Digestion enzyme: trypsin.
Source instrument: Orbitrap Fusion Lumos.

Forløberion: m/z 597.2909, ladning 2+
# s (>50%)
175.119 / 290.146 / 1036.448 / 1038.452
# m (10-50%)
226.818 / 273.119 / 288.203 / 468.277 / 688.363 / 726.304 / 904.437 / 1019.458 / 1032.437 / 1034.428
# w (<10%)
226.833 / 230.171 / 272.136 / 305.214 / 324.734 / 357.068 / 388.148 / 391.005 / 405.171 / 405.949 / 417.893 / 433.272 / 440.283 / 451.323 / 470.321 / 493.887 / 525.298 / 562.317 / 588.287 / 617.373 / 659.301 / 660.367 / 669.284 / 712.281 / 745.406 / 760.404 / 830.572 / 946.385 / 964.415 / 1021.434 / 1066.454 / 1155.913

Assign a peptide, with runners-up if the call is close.
* (+304.21)-YGYTDDR | 99%

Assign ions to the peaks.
{"290.146": "y2", "175.119": "y1", "904.437": "b5", "1019.458": "b6", "688.363": "b3", "726.304": "y6", "468.277": "b1", "273.119": "y2-NH3", "660.367": "a3", "525.298": "b2", "388.148": "y3-NH3", "440.283": "a1", "305.214": "cleaved tag", "588.287": "parent-H2O++", "669.284": "y5", "405.171": "y3", "272.136": "y2-H2O"}

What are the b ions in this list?
b1, b2, b3, b5 and b6.